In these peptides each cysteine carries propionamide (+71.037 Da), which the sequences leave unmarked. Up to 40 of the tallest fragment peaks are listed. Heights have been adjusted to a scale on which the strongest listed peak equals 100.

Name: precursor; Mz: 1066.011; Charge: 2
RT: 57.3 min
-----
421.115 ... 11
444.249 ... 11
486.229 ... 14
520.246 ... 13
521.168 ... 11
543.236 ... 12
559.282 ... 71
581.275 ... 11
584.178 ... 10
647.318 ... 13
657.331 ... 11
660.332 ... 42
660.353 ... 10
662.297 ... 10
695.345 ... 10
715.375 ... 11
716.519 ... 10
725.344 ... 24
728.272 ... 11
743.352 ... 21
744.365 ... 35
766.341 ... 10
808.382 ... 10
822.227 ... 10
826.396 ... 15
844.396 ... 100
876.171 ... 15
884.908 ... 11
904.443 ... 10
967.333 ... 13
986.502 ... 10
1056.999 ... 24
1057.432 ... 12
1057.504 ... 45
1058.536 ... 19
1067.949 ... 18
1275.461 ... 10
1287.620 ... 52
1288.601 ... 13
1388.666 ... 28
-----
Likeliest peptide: TPATDGSITPATDGSVTPATDR
How sure: uncertain
Precursor neutral mass: 2130.007 Da
Ion assignments: [(543.236, "b6"), (559.282, "y5"), (660.332, "y6"), (725.344, "b8-H2O"), (743.352, "b8"), (826.396, "b9-H2O"), (844.396, "b9"), (1056.999, "precursor-H2O^2"), (1057.504, "precursor-NH3^2"), (1287.620, "y13"), (1388.666, "y14")]

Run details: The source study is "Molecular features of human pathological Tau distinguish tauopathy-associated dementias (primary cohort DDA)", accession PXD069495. Taxonomy: Homo sapiens. Recorded for this sample: material: cerebral cortex; clinical group: chronic traumatic encephalopathy; extract: sarkosyl-insoluble fraction. Proteins were cut into peptides with trypsin. Source instrument: timsTOF Pro.